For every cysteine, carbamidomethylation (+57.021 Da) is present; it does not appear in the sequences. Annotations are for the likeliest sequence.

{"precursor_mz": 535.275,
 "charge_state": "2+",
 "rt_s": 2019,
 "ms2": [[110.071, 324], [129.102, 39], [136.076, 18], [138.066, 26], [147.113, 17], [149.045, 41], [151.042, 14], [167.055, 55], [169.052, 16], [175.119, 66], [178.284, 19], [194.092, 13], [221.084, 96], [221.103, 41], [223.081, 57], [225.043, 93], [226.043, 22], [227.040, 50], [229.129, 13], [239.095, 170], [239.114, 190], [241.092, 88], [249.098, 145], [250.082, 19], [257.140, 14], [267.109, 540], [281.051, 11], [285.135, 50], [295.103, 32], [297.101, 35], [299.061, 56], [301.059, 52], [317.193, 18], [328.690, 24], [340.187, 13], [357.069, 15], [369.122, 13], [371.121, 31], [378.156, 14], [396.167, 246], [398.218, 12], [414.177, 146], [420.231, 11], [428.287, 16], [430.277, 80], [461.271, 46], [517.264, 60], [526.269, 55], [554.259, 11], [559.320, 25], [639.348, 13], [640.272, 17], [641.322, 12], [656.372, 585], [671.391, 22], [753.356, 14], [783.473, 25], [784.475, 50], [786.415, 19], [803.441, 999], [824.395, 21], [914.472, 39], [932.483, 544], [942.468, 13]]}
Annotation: y1 175.119 | y3 317.193 | y4 430.277 | y5 559.320 | y6 656.372 | y6(2+) 328.690 | y7 803.441 | y8 932.483 | b2 267.109 | b3 414.177 | b5 640.272 | b6 753.356 | b7 824.395 | y2-NH3 229.129 | y6-NH3 639.348 | y7-NH3 786.415 | y8-H2O 914.472 | b2-H2O 249.098 | b3-H2O 396.167 | a2 239.114 | parent-H2O(2+) 526.269 | internal-PEL 340.187 | imm(H) 110.071
Best hit: HEFPELAAR (confidence 99%)
Monoisotopic mass: 1068.5352 Da
Matched intensity: 73%
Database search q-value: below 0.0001
Protein match: Protein unc-13 homolog D (UNC13D, Q70J99)
Neutral mass: 1068.535 Da
Residues the ladder does not order: none

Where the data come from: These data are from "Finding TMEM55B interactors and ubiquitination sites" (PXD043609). The sample was sourced from Homo sapiens. The study asks how the lysosomal protein TMEM55B coordinates cellular responses to oxidative stress. GFP-tagged TMEM55B (wild type or the PPXY-motif mutant P66A) was immunoprecipitated from U2OS cells treated with or without sodium arsenite, and the interactors and ubiquitination sites of TMEM55B were identified by mass spectrometry. Conditions of this sample: strain: U2OS; material: cells; genotype: overexpression of TMEM55B-GFP; extract: GFP immunoprecipitation, gel bands. Protease: trypsin. The fragmentation method was HCD, and the measurements were made on Orbitrap Fusion Lumos.